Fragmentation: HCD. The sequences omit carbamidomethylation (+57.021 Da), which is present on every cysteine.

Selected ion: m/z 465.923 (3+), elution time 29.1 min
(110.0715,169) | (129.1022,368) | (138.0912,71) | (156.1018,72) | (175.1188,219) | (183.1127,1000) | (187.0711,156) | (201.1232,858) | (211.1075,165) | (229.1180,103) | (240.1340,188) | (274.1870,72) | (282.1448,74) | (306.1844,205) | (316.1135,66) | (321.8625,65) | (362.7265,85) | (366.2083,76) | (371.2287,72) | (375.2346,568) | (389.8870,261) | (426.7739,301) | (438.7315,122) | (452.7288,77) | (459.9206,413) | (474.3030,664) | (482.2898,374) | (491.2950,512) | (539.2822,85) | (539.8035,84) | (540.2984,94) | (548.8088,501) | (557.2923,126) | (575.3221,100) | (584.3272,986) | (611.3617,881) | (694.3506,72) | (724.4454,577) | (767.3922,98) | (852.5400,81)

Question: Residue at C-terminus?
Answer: Arginine, written R.

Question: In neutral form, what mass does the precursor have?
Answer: A neutral mass of 1394.747 Da follows from (m/z − 1.00728) × 3.

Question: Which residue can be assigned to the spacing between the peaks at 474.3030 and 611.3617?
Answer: The gap amounts to 137.0587; the matching residue is histidine (H) at residue mass 137.0589.

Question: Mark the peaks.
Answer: 175.1188 is y1+ +R; 274.1870 is y2+ +V; 375.2346 is y3+ +T; 474.3030 is y4+ +V; 611.3617 is y5+ +H; 306.1844 is y5++; 724.4454 is y6+ +L; 362.7265 is y6++; 852.5400 is y7+ +K; 426.7739 is y7++; 491.2950 is y8++ +E; 548.8088 is y9++ +D; 366.2083 is y9+++; 584.3272 is y10++ +A; 389.8870 is y10+++; 229.1180 is b2+ +EV; 482.2898 is y8-H2O++; 539.8035 is y9-H2O++; 540.2984 is y9-NH3++; 575.3221 is y10-H2O++; 211.1075 is b2-H2O+; 282.1448 is b3-H2O+; 767.3922 is b7-H2O+; 452.7288 is b8-H2O++; 201.1232 is a2+; 459.9206 is p-H2O+++; 187.0711 is internal AD; 316.1135 is internal ADE; 371.2287 is internal EKL; 110.0715 is Imm-H

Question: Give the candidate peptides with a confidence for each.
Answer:
#1 EVADEKLHVTVR: 0.99